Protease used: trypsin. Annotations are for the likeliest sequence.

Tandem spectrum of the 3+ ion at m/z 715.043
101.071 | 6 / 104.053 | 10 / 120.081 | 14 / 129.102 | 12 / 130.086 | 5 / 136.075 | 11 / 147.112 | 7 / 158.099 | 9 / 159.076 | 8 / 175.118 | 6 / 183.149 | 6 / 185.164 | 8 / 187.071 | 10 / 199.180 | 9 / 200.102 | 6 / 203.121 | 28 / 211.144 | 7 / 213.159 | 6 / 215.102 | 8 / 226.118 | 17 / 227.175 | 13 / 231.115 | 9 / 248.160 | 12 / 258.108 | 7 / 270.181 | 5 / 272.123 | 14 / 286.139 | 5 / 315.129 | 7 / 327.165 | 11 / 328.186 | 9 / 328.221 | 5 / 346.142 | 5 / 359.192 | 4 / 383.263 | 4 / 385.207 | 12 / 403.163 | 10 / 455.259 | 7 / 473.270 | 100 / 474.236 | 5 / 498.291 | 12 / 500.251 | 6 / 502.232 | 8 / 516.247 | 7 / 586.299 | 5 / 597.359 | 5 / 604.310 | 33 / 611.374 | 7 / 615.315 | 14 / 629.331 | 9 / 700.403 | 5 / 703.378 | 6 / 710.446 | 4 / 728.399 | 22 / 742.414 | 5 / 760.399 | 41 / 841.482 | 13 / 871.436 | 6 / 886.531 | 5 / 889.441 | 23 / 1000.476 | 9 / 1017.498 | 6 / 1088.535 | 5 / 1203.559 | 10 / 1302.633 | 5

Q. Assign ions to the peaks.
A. {"y1": 147.112, "y2": 248.160, "y4": 473.270, "y5": 604.310, "y6": 703.378, "y7": 760.399, "y8": 889.441, "y9": 1017.498, "y10": 1088.535, "y11": 1203.559, "y12": 1302.633, "b2": 231.115, "b3": 346.142, "b4": 403.163, "b5": 502.232, "b6": 615.315, "b7": 728.399, "b8": 841.482, "y1-H2O": 129.102, "y1-NH3": 130.086, "y3-NH3": 359.192, "y4-H2O": 455.259, "y5-H2O": 586.299, "y8-H2O": 871.436, "y9-NH3": 1000.476, "y9-H2O²⁺": 500.251, "a2": 203.121, "a5": 474.236, "a7": 700.403, "internal DA-CO": 159.076, "internal VL-CO": 185.164, "internal DA": 187.071, "internal LL-CO": 199.180, "internal AQ": 200.102, "internal VL": 213.159, "internal VD": 215.102, "internal PQ": 226.118, "internal LL": 227.175, "internal QE": 258.108, "internal GVL": 270.181, "internal VDG": 272.123, "internal VDA": 286.139, "internal DAQ": 315.129, "internal PQT": 327.165, "internal LVD": 328.186, "internal GVLL": 383.263, "internal DGVL": 385.207, "imm. Q": 101.071, "imm. M": 104.053}

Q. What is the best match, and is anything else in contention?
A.
1. MVDGVLLLVDAQEGVMPQTK, 99%

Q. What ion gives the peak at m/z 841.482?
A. That's b8 at m/z 841.482, in other words the first 8 residues (MVDGVLLL), charge 1+.

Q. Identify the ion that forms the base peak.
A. Peak at m/z 473.270, assigned y4: the last 4 residues (PQTK), charge 1+.

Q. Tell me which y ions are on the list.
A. y1, y2, y4, y5, y6, y7, y8, y9, y10, y11 and y12.

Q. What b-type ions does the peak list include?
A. b2, b3, b4, b5, b6, b7 and b8.